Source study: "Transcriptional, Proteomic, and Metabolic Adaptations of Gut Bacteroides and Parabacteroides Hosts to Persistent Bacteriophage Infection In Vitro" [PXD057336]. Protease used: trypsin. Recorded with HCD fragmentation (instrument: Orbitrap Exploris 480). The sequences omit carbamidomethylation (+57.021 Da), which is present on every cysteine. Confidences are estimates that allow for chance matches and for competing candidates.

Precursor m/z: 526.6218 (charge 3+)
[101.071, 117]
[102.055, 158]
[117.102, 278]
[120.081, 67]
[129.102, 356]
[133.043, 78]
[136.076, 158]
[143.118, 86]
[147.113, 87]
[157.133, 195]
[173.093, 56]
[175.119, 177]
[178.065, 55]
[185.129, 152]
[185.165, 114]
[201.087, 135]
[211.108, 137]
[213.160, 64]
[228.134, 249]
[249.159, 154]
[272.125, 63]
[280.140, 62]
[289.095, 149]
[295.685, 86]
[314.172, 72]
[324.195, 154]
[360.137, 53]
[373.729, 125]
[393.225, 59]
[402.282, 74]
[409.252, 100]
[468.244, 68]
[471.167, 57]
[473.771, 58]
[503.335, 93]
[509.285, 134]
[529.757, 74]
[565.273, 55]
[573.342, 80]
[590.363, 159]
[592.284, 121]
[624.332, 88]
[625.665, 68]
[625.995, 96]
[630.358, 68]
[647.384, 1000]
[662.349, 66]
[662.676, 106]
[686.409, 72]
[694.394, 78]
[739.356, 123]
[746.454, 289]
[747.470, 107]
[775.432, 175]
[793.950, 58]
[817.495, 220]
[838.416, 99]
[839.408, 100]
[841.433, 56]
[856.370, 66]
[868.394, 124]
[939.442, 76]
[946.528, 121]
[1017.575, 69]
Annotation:
147.113	y1 +K
624.332	y5
838.416	y7 +DV
468.244	y8++ +P
129.102	y1-H2O
101.071	imm. Q
120.081	imm. F
Match: KISVAGSPDVTFTQK (confidence 0.90)
Mods: none
Calculated monoisotopic mass: 1576.8461 Da
Precursor error: -1.6 ppm
Explained intensity: 11%
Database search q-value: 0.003
Residues the ladder does not order: K1-S7, D9-V10, T11-Q14
Further peaks fit a co-eluting peptide: VQCQAQKELAEAVGSTVKR (4+), giving y1 175.119, b2 228.134, y3 402.282, y5 590.363, y6 647.384, y7 746.454, y9 946.528, y10 1017.575